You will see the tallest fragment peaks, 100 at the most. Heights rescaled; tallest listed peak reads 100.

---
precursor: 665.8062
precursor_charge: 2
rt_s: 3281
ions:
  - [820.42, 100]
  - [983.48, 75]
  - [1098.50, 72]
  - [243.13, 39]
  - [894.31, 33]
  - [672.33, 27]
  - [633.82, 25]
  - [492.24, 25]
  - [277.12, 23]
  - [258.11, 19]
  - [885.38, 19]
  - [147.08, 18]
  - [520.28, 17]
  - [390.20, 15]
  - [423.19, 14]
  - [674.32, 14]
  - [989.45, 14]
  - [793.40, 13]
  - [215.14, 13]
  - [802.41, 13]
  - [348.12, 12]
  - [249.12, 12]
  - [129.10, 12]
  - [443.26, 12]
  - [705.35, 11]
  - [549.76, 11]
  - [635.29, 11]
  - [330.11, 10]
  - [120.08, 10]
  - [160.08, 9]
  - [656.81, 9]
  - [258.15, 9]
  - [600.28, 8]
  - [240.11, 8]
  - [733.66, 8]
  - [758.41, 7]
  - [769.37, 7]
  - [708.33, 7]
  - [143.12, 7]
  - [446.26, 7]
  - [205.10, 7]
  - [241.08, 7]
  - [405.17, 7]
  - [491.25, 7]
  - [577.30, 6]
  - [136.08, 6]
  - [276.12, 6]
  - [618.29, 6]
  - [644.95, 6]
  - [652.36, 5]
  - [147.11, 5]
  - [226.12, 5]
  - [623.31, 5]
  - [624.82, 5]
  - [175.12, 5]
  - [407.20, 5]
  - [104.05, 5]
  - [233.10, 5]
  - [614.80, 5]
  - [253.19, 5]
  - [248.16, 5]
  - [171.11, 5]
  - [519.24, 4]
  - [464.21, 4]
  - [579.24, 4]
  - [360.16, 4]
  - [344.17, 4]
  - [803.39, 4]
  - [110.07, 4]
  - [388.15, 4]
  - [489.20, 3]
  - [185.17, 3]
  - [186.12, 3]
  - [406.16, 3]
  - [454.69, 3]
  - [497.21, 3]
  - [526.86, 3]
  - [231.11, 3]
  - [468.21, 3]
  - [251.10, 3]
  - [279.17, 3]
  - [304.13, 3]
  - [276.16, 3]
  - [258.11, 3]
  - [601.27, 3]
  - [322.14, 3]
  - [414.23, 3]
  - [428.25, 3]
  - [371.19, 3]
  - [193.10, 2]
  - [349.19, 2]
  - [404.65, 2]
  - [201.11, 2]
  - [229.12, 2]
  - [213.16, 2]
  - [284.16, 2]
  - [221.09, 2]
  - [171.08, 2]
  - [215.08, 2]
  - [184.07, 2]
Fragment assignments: y(7) = 820.42, y(8) = 983.48, y(9) = 1098.50, y(8)^2 = 492.24, y(4) = 520.28, y(7)-H2O = 802.41, b(3) = 348.12, y(1)-H2O = 129.10, y(9)^2 = 549.76, b(3)-H2O = 330.11, parent-H2O^2 = 656.81, y(2)-H2O = 258.15, y(10)^2 = 600.28, a(2) = 205.10, immonium Y = 136.08, y(1) = 147.11, y(3) = 407.20, immonium M = 104.05, b(2) = 233.10, internal DYGK = 464.21, internal DLM = 360.16, y(7)-NH3 = 803.39, internal DLME = 489.20, y(2) = 276.16, internal GKDL = 414.23, internal YGK = 349.19, b(2)-H2O = 215.08
Leading candidate: MTDYGKDLMEK (prob. 99%)
Share of listed intensity explained: 43%; Bond coverage: 8 of 10; From protein: Apolipoprotein A-II (Apoa2, P09813); Species: Mus musculus

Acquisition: The sample was taken from Mus musculus. Sample conditions: strain: CBB6F1; material: mandible (dentary); genotype: wild type; treatment: post-mortem at 21 °C; time: 24 h post-mortem. Digested with trypsin. MS/MS acquired on Q Exactive.